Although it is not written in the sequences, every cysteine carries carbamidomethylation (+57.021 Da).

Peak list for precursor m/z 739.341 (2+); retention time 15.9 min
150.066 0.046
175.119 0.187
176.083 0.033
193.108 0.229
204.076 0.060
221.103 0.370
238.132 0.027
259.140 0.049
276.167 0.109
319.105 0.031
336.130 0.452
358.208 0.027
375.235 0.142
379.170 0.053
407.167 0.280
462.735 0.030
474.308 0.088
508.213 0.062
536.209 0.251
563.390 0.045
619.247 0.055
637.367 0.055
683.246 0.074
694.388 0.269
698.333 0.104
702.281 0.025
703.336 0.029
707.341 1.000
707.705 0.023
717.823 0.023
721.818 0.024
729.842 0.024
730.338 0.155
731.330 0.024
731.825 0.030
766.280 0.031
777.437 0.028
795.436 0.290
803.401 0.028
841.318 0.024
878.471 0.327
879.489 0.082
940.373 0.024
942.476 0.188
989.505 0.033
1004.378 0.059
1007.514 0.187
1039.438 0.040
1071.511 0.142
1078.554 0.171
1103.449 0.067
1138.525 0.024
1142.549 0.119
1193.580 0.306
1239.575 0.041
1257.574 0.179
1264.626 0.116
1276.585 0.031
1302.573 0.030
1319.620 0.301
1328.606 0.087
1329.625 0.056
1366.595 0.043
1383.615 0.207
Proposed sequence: [Formyl]-HADAEMTGYVVTR, 0.60
Neutral mass: 1476.667 Da
Assigned peaks:
175.119 y1
259.140 y2-NH3
276.167 y2
358.208 y3-NH3
375.235 y3
474.308 y4
637.367 y5
683.246 b6
694.388 y6
730.338 precursor-H2O(2+)
766.280 b7-H2O
795.436 y7
841.318 b8
1004.378 b9
1103.449 b10

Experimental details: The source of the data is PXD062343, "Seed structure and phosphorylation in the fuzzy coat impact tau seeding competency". Source organism: Homo sapiens. Conditions of this sample: treatment: SAPK4 (MAPK13) kinase. Protease used: trypsin. Acquisition details: instrument Orbitrap Exploris 480, fragmentation HCD.